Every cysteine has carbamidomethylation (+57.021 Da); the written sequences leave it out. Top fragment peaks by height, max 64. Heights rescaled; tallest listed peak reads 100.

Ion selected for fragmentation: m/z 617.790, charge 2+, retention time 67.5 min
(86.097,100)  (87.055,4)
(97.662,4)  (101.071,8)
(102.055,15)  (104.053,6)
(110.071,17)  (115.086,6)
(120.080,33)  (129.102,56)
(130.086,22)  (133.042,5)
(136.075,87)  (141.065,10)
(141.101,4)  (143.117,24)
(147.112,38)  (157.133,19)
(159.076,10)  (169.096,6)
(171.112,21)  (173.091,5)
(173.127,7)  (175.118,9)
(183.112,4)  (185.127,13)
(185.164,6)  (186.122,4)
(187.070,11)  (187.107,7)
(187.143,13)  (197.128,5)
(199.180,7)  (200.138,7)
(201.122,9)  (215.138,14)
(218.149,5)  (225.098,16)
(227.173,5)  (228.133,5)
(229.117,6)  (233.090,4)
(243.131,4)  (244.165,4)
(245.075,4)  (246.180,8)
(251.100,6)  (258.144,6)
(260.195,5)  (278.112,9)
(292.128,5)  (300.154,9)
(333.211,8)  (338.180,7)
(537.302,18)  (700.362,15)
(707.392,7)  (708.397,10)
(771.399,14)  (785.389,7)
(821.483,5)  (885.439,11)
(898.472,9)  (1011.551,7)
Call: ADYNAYGFSVK
Estimated probability: 0.99
Modified residues: none
Elemental formula: C57H79N13O18
Matched intensity: 41%
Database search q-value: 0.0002
Peak identities:
147.112,y1 +K
246.180,y2 +V
333.211,y3 +S
537.302,y5 +GF
700.362,y6 +Y
771.399,y7 +A
885.439,y8 +N
187.070,b2 +AD
129.102,y1-H2O
130.086,y1-NH3
159.076,a2
292.128,internal-AYG
87.055,Imm-N
120.080,Imm-F
136.075,Imm-Y

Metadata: Protease used: trypsin. Acquisition details: instrument Q Exactive Plus, fragmentation HCD.